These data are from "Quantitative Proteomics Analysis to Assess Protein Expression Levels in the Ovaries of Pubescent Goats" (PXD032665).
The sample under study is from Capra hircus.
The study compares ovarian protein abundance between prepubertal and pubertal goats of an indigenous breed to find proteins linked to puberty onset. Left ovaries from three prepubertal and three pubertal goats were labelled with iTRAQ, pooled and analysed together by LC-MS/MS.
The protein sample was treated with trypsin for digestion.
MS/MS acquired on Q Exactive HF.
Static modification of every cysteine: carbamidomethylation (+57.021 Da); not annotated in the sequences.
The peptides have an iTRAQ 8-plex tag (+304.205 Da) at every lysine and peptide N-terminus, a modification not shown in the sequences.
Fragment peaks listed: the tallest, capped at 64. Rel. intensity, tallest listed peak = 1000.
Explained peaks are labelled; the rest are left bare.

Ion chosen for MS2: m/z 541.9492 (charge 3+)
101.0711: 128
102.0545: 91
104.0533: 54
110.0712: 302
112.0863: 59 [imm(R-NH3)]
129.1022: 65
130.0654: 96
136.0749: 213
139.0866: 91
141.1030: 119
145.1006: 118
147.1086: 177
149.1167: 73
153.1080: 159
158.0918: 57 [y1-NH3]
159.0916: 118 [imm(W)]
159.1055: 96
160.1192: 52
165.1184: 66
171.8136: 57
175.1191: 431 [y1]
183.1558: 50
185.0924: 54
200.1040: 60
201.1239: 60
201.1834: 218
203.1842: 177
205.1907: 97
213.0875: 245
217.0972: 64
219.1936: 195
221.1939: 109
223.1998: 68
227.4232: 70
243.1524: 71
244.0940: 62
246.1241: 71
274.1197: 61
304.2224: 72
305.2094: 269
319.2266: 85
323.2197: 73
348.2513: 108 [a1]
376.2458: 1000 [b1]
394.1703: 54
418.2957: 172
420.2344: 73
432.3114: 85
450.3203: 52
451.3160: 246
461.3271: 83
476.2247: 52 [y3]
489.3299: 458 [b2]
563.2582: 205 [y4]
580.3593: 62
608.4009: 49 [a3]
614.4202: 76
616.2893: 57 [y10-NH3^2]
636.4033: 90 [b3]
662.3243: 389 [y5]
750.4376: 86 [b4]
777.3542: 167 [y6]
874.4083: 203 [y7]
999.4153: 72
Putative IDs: {"ALFNPDVSWDR": "99%"}
Modified residues: only the fixed ones
Formula: C67[13C]7H110N19[15N]O21
Calculated mass: 1622.8360 Da
Matched intensity: 41%
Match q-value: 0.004
Observed mass: 1622.826 Da
Residues whose order the peaks leave open: W9-D10